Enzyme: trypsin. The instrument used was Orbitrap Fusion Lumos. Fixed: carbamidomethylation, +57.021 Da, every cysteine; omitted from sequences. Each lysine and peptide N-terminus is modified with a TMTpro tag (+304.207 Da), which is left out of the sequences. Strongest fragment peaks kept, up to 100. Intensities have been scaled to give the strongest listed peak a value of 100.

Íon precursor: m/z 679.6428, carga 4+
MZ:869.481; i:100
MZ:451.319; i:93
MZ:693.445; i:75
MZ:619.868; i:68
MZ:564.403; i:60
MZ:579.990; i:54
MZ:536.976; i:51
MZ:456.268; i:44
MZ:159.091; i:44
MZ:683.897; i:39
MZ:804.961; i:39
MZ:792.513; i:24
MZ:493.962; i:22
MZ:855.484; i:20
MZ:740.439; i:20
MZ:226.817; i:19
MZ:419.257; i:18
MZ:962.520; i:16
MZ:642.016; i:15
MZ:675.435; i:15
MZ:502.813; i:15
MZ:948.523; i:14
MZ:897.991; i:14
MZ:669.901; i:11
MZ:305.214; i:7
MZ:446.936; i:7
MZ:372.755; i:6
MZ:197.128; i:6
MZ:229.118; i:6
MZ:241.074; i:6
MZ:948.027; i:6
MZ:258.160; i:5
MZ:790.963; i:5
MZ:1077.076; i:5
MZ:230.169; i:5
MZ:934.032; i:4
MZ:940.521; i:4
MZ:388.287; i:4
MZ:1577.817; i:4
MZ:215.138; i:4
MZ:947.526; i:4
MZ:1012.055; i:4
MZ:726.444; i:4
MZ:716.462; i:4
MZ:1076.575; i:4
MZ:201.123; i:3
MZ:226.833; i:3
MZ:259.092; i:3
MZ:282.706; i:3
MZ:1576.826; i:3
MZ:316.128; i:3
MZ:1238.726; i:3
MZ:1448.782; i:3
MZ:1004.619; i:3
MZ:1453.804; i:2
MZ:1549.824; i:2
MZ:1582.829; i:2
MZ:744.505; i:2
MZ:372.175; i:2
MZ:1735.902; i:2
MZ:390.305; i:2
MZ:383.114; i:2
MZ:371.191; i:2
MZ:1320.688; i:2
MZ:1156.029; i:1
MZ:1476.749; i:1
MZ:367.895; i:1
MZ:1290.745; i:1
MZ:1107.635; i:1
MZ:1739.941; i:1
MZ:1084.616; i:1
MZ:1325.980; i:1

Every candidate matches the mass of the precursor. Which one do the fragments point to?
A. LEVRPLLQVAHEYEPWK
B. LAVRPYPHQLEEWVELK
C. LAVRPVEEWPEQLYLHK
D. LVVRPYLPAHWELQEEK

Choose B, LAVRPYPHQLEEWVELK. Series b and y, matched ions: 1 for A, 24 for B, 3 for C and 1 for D.

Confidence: 0.99
Fragment annotation:
ion	m/z
immonium W	159.091
int VE-CO	201.123
int VE	229.118
int EE	259.092
y(2)(2+)	282.706
cleaved tag	305.214
int EW	316.128
int QLE	371.191
int LEE	372.175
b(4)(2+)	372.755
a(1)	390.305
y(1)	451.319
b(9)(3+)	456.268
b(10)(3+)	493.962
b(6)(2+)	502.813
b(11)(3+)	536.976
y(2)	564.403
b(12)(3+)	579.990
b(8)(2+)	619.868
b(13)(3+)	642.016
y(3)-H2O	675.435
b(9)(2+)	683.897
y(3)	693.445
b(10)(2+)	740.439
b(4)	744.505
y(4)	792.513
b(11)(2+)	804.961
b(12)(2+)	869.481
b(13)(2+)	962.520
b(6)	1004.619
b(14)(2+)	1012.055
b(15)(2+)	1076.575
b(15)(2+) iso1	1077.076
y(6)	1107.635
b(8)	1238.726